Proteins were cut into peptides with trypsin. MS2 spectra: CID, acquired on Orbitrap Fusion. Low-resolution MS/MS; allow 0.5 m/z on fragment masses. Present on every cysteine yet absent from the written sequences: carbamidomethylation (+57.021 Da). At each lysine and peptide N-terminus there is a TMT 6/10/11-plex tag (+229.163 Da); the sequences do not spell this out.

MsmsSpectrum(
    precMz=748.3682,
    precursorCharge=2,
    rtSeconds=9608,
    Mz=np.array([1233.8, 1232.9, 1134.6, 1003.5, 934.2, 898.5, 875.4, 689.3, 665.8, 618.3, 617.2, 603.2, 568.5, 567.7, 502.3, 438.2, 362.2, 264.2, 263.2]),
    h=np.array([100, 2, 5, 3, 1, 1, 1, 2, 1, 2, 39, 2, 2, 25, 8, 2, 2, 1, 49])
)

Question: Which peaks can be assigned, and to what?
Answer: 263.2 y2, 362.2 y3, 689.3 b4, 875.4 b5, 1003.5 b6, 502.3 b6 2+, 1134.6 b7

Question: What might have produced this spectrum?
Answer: AEMQWQMVPF [secure, 99%]

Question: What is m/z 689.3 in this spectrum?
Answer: The peak at m/z 689.3 comes from b4, that is, the first 4 residues (AEMQ), charge 1+.